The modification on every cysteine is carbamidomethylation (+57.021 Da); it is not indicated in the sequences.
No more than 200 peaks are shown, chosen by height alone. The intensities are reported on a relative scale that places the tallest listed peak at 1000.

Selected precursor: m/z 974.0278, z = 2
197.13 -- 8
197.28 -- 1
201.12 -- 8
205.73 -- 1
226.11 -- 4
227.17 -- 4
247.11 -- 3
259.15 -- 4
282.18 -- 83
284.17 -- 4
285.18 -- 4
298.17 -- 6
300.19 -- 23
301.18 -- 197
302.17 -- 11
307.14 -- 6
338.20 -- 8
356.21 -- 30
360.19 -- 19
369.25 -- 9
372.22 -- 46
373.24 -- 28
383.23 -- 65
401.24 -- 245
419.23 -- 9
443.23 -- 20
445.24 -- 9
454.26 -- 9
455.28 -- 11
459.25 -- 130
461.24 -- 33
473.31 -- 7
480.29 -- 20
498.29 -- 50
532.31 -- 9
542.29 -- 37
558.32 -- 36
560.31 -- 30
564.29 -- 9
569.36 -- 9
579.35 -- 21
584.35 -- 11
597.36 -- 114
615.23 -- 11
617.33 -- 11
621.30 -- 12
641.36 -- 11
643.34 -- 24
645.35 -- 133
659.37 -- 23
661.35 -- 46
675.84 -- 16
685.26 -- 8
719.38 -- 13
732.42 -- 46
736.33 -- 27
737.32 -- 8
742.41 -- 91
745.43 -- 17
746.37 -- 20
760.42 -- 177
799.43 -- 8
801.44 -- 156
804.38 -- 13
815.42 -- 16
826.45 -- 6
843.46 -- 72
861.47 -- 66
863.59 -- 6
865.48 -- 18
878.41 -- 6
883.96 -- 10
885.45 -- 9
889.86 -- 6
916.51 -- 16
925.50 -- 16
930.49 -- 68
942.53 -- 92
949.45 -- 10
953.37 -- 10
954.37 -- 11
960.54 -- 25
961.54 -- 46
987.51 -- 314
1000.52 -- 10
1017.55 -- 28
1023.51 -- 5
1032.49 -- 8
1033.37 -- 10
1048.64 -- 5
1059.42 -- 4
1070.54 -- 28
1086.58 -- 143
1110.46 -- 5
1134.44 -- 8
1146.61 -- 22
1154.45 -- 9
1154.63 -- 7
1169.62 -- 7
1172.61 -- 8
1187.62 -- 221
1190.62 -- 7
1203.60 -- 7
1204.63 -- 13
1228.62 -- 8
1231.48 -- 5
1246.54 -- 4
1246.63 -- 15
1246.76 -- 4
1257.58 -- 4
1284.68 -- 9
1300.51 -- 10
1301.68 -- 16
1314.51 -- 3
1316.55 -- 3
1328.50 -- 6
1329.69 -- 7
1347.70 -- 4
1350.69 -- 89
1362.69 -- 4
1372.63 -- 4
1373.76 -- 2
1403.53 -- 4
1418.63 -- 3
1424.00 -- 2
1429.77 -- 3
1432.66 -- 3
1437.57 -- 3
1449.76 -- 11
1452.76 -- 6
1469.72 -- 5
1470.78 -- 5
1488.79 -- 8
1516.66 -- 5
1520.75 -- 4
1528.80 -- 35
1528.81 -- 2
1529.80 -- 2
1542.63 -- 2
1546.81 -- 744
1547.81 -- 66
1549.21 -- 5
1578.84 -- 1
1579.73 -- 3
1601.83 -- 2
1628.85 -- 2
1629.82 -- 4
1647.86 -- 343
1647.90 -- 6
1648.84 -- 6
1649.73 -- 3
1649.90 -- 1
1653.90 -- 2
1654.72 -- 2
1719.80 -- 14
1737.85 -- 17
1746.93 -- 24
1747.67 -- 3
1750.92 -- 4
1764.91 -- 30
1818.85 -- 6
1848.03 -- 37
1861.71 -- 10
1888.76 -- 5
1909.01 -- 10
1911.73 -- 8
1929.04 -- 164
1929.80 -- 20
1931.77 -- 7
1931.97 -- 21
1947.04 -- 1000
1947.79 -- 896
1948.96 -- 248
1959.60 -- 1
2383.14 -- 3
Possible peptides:
1) VTVTPVYTVGEGVSVSAPGK 0.99
Chemical formula: C87H143N21O29; Precursor error: +2.6 ppm; Intensity explained: 68%; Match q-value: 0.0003; Protein: Collagen alpha-1(XIV) chain (Col14a1, Q80X19); Taxon: Mus musculus; Observed mass: 1946.041 Da; Order not shown by the fragments: V1-T2, G12-V13, P18-K20
Assigned peaks:
ion	m/z
y3	301.18
y4	372.22
y5	459.25
y6	558.32
y7	645.35
y9	801.44
y10	930.49
y11	987.51
y12	1086.58
y13	1187.62
y14	1350.69
y14^2+	675.84
y15	1449.76
y16	1546.81
y17	1647.86
y18	1746.93
b2	201.12
b3	300.19
b4	401.24
b5	498.29
b6	597.36
b7	760.42
b8	861.47
b9	960.54
b10	1017.55
b11	1146.61
b15	1488.79
y3-NH3	284.17
y13-H2O	1169.62
y16-H2O	1528.80
y17-H2O^2+	815.42
b3-H2O	282.18
b4-H2O	383.23
b5-H2O	480.29
b6-H2O	579.35
b7-H2O	742.41
b8-H2O	843.46
b9-H2O	942.53
b13-H2O	1284.68
b15-H2O	1470.78
b17-H2O	1628.85
a4	373.24
a7	732.42
precursor	1947.04
int. TPVY	461.24
int. PVYTV	560.31
int. PVYTVG	617.33
y16-H2O iso1	1529.80
y16 iso1	1547.81

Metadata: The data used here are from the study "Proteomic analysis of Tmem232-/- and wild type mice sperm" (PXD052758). Sample origin: Mus musculus. Digestion was done with trypsin. The mass spectrometer was timsTOF Pro. Where isotope peaks gave a fragment's charge, it was converted to its singly charged m/z.